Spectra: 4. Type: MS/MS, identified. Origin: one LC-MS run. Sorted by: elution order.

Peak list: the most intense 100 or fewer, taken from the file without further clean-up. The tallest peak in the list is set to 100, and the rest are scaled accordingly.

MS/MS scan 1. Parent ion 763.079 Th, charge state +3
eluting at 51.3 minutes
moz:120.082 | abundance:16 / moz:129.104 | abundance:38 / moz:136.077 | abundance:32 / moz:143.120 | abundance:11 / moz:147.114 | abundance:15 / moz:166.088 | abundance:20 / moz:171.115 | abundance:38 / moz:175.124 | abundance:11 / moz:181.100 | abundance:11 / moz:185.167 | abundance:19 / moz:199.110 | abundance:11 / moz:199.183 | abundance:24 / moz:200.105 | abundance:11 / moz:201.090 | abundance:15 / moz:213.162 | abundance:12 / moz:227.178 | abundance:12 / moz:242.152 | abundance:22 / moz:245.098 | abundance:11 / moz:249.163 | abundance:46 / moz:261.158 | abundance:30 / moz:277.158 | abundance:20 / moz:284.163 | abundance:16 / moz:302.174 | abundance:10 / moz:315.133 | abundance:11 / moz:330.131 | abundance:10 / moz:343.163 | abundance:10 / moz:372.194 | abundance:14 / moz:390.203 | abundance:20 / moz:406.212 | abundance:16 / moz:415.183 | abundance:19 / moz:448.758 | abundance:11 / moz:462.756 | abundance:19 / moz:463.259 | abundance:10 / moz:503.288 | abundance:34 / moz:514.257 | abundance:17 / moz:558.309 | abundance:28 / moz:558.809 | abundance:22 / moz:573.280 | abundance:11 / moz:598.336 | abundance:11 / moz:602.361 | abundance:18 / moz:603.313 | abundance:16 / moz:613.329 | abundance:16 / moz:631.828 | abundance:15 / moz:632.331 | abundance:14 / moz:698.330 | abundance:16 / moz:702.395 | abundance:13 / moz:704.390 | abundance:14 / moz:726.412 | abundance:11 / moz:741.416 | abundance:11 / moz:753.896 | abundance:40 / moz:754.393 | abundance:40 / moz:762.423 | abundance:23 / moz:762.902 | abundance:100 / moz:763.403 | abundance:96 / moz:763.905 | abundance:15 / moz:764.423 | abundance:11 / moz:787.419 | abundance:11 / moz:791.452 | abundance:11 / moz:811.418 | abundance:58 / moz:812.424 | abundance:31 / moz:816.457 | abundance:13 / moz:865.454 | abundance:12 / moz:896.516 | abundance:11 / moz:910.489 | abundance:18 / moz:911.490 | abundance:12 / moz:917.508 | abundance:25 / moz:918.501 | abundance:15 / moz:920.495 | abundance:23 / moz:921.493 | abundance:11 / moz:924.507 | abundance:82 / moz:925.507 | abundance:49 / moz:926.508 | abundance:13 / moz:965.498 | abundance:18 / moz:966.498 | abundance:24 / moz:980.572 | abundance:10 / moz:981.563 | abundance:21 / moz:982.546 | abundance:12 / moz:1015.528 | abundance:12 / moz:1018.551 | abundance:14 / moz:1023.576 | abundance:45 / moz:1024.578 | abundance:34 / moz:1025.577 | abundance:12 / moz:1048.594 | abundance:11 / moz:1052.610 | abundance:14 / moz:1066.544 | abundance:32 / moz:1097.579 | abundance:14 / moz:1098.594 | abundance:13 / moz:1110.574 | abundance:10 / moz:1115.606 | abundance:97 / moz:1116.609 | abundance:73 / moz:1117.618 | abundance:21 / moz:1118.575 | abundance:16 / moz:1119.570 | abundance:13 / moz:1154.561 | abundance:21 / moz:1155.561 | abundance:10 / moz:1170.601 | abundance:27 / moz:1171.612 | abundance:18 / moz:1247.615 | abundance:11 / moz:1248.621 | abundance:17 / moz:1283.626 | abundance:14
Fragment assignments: 147.114 -> y1, 261.158 -> y2, 390.203 -> y3, 503.288 -> y4, 602.361 -> y5, 816.457 -> y7, 917.508 -> y8, 1018.551 -> y9, 1115.606 -> y10, 558.309 -> y10^2, 631.828 -> y11^2, 227.178 -> b2, 811.418 -> b7, 406.212 -> b7^2, 924.507 -> b8, 462.756 -> b8^2, 1023.576 -> b9, 1170.601 -> b10, 129.104 -> y1-H2O, 372.194 -> y3-H2O, 199.183 -> a2, 514.257 -> int. PTTDV, 613.329 -> int. PTTDVV, 120.082 -> immonium F, 463.259 -> b8^2 isotope, 558.809 -> y10^2 isotope, 632.331 -> y11^2 isotope, 812.424 -> b7 isotope, 925.507 -> b8 isotope, 926.508 -> b8 2nd isotope, 1024.578 -> b9 isotope, 1025.577 -> b9 2nd isotope, 1116.609 -> y10 isotope, 1117.618 -> y10 2nd isotope, 1171.612 -> b10 isotope
First choice: IIGHNFELVM[Oxidation]PTTDVVIENK via the M+2 peak, confident
Modified residues: oxidation on M10
Backbone bonds with an ion: 13 of 19
Species: Leuconostoc gelidum
Observed mass: 2286.215 Da (M+2 peak)
Order not fixed by the main ion series: G3-E7, D14-V15

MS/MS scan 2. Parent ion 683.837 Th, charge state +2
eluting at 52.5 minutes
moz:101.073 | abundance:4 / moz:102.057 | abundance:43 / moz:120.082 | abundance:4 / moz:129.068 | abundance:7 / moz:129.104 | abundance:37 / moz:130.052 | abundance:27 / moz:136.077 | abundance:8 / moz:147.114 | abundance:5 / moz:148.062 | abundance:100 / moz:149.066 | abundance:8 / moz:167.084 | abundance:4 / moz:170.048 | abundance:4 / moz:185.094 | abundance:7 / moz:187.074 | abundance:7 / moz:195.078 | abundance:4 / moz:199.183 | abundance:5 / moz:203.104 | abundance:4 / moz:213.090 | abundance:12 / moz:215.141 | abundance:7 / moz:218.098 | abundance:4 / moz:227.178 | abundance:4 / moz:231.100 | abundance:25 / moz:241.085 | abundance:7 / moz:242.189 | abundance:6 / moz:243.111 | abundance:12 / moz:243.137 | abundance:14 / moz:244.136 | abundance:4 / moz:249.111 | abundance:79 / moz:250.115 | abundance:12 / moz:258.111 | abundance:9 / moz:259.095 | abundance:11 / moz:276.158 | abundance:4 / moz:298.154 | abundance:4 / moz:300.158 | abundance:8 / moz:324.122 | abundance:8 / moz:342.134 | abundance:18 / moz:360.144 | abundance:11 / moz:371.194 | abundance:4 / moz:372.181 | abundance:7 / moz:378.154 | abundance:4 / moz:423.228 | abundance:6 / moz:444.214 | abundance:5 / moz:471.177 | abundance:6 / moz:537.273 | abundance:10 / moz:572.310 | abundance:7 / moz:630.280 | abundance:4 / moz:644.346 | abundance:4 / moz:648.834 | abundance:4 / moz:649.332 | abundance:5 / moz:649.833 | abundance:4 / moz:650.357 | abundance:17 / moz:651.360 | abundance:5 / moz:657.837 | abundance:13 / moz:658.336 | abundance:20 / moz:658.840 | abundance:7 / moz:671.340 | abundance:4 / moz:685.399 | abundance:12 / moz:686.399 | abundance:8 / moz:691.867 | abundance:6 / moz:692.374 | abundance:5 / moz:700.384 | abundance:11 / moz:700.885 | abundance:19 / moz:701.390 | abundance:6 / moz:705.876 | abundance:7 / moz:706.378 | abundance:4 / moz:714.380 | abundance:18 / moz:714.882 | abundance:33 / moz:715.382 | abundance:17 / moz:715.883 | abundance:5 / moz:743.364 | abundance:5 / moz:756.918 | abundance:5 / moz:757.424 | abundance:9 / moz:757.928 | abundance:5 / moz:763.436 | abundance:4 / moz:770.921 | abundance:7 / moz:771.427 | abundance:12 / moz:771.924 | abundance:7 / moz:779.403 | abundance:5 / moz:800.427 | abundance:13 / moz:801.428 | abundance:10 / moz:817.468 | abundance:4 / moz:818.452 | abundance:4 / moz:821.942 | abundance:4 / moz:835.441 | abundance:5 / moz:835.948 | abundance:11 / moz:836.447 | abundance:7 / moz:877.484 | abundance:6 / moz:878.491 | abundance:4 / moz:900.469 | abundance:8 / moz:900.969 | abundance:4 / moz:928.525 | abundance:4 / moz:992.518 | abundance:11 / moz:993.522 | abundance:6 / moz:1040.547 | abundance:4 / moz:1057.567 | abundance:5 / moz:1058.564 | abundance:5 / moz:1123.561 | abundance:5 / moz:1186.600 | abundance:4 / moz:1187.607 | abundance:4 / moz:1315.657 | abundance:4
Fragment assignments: 147.114 -> y1, 276.158 -> y2, 423.228 -> y3, 537.273 -> y4, 650.357 -> y5, 763.436 -> y6, 877.484 -> y7, 992.518 -> y8, 1123.561 -> y9, 129.068 -> b2, 243.111 -> b3, 129.104 -> y1-H2O, 101.073 -> a2, 102.057 -> immonium E, 120.082 -> immonium F, 651.360 -> y5 isotope, 878.491 -> y7 isotope, 993.522 -> y8 isotope
First choice: GANMDNILNFEK via the M+1 peak, probable
Modified residues: none
Backbone bonds with an ion: 10 of 11
Species: Leuconostoc gelidum
Observed mass: 1365.659 Da (M+1 peak)
Order not fixed by the main ion series: G1-A2

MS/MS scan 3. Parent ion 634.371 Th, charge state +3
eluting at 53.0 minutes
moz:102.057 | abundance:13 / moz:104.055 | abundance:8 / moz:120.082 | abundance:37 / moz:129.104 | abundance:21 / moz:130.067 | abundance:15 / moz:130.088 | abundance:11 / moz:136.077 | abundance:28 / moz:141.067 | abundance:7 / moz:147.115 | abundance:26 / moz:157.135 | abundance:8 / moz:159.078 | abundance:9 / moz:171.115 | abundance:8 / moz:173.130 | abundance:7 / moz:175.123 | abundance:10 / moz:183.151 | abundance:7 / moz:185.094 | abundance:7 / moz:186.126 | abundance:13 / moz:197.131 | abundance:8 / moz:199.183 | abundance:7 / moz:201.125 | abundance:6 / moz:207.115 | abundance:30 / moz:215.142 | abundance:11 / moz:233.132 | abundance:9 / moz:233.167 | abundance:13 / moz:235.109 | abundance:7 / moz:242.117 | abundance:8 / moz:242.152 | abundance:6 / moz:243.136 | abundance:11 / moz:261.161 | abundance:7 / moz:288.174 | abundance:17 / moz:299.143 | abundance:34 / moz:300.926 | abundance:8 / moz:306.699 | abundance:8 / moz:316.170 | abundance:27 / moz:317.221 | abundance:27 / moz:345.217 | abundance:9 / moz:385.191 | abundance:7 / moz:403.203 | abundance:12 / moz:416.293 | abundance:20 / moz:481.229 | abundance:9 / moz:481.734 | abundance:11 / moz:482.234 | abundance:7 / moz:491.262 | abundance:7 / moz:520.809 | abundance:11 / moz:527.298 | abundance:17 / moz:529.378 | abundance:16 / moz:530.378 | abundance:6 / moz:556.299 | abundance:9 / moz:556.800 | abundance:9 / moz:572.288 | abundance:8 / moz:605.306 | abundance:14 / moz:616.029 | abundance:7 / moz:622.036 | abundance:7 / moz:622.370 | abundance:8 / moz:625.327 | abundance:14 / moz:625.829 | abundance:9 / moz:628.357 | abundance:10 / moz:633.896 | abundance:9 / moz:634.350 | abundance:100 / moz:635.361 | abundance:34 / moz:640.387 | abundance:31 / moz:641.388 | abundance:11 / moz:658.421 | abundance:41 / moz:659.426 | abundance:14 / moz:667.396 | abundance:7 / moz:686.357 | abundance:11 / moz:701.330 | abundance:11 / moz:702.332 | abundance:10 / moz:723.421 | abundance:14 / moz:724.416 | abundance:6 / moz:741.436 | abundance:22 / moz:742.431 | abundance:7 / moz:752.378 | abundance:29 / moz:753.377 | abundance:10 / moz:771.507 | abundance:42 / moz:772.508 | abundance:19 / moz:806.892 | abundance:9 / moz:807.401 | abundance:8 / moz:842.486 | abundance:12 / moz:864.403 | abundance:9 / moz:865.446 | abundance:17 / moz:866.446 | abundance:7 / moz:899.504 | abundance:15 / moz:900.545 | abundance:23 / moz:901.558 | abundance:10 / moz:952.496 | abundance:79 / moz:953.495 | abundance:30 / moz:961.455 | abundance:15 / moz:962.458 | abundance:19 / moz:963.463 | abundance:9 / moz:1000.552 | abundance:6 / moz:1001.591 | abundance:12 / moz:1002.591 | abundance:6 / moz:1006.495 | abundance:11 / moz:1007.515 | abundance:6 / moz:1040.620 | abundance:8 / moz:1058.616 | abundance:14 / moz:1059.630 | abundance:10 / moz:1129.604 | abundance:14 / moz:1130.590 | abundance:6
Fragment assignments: 147.115 -> y1, 317.221 -> y3, 416.293 -> y4, 529.378 -> y5, 658.421 -> y6, 771.507 -> y7, 900.545 -> y8, 1001.591 -> y9, 1058.616 -> y10, 527.298 -> b5, 640.387 -> b6, 741.436 -> b7, 842.486 -> b8, 899.504 -> b9, 1000.552 -> b10, 1129.604 -> b11, 686.357 -> b13^2, 129.104 -> y1-H2O, 130.088 -> y1-NH3, 1040.620 -> y10-H2O, 520.809 -> y10-H2O^2, 723.421 -> b7-H2O, 556.299 -> b11-H2O^2, 628.357 -> p-NH3^3, 102.057 -> immonium E, 530.378 -> y5 isotope, 556.800 -> b11-H2O^2 isotope, 641.388 -> b6 isotope, 659.426 -> y6 isotope, 772.508 -> y7 isotope, 1002.591 -> y9 isotope
First choice: VDRGVLTTGTEIEIVGLK via the M+1 peak, confident
Modified residues: none
Backbone bonds with an ion: 12 of 17
Observed mass: 1900.091 Da (M+1 peak)
Order not fixed by the main ion series: V1-V5, G16-L17

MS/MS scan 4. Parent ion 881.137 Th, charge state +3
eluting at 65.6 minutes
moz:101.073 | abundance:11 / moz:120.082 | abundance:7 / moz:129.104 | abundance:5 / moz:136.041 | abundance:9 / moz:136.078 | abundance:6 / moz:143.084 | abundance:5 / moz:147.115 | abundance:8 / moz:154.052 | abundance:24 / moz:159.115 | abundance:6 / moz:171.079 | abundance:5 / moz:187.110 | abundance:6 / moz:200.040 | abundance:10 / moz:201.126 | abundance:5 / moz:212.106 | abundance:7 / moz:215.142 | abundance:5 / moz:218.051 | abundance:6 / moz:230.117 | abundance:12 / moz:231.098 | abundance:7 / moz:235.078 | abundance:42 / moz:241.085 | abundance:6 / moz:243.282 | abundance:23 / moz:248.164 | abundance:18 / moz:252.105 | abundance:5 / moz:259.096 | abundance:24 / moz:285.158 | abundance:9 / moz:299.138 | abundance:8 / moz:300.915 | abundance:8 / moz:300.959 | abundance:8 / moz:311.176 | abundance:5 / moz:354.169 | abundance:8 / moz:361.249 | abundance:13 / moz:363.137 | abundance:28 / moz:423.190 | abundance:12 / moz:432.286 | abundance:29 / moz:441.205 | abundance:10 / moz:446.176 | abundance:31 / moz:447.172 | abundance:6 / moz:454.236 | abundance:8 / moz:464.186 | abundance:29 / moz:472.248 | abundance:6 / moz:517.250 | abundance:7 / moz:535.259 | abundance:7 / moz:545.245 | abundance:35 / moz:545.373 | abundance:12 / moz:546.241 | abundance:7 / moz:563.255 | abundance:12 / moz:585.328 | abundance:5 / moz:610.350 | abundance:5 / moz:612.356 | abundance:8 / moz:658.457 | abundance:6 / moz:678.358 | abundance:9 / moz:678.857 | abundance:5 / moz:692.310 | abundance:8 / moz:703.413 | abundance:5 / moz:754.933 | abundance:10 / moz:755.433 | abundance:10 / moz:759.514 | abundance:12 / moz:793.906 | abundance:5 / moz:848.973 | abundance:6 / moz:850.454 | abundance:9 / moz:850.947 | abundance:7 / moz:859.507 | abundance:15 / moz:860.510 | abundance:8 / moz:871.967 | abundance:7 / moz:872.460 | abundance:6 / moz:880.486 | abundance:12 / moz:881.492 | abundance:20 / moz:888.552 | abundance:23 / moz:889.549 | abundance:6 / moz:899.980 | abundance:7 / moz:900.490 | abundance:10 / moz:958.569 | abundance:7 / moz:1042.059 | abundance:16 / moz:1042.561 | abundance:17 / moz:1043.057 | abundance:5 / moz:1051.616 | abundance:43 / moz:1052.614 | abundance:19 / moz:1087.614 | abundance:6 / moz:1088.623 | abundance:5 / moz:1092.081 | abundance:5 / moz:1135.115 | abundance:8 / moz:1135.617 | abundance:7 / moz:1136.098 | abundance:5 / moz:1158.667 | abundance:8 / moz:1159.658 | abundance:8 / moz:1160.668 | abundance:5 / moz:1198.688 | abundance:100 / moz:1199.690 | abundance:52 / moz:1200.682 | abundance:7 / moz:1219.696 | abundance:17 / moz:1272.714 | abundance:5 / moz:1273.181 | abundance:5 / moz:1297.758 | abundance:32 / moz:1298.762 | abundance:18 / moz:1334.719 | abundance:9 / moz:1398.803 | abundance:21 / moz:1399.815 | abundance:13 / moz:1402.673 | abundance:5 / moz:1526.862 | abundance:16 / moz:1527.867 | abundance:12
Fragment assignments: 147.115 -> y1, 612.356 -> y5, 1402.673 -> y12, 793.906 -> y14^2, 850.454 -> y15^2, 899.980 -> y16^2, 1042.059 -> y19^2, 1135.115 -> y21^2, 259.096 -> b2, 129.104 -> y1-H2O, 241.085 -> b2-H2O, 354.169 -> b3-H2O, 441.205 -> b4-H2O, 231.098 -> a2, 101.073 -> immonium Q, 900.490 -> y16^2 isotope, 1042.561 -> y19^2 isotope, 1043.057 -> y19^2 2nd isotope, 1135.617 -> y21^2 isotope
First choice: EELSVGNIVLALDM[Oxidation]EQSAISHQLK via the M+1 peak, probable
Modified residues: oxidation on M14
Backbone bonds with an ion: 9 of 23
Species: Leuconostoc gelidum
Observed mass: 2640.389 Da (M+1 peak)
Order not fixed by the main ion series: S4-V5, G6-I8, A11-L12, D13-I19, S20-L23

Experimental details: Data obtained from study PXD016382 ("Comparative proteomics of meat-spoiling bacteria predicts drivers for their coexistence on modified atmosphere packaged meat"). Recorded for this sample: material: bacterial cells; medium: meat simulation medium; time: exponential growth phase. The sample was digested using trypsin. Instrument: Q Exactive HF-X; fragmentation: HCD.